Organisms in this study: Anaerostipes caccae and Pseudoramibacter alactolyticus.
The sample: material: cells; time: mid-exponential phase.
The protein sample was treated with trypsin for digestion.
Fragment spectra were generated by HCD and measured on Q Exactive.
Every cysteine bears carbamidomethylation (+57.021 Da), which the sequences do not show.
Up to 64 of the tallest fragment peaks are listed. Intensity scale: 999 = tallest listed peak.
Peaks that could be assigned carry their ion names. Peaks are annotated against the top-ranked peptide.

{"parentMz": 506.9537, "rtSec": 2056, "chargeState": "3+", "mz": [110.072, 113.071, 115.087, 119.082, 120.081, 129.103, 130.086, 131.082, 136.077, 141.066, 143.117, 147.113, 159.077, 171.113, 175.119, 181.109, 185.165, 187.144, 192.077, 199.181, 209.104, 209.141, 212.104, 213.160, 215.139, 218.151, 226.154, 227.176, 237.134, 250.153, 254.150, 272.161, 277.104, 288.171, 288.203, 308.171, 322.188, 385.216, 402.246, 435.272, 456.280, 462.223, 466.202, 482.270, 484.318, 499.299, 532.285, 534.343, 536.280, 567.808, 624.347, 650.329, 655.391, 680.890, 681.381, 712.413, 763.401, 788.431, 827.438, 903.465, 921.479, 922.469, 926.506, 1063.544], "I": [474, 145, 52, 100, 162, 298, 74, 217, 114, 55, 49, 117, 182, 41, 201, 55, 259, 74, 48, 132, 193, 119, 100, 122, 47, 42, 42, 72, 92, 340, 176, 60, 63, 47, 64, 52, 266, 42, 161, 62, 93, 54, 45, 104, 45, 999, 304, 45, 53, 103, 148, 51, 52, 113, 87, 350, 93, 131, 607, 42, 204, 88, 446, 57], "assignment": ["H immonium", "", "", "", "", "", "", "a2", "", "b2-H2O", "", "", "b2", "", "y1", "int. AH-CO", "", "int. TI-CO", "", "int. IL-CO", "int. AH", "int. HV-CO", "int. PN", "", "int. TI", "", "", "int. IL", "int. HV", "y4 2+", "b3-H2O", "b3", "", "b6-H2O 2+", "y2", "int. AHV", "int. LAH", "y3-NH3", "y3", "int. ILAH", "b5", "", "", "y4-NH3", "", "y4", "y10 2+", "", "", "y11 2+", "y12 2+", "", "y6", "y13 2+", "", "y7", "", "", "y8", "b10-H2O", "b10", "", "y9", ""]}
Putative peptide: GTILAHVDGGVPNLR
Certainty: 99%
Not ruled out: n/a
Mods: none
Molecular formula: C66H111N21O20
Precursor error: +5.2 ppm
Matched intensity: 73%
Bonds covered: 13 of 14
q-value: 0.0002
Protein match: Glucose-6-phosphate isomerase (pgi, B0MH85)
Residues: 368-382
Order not fixed by the main ion series: G1-T2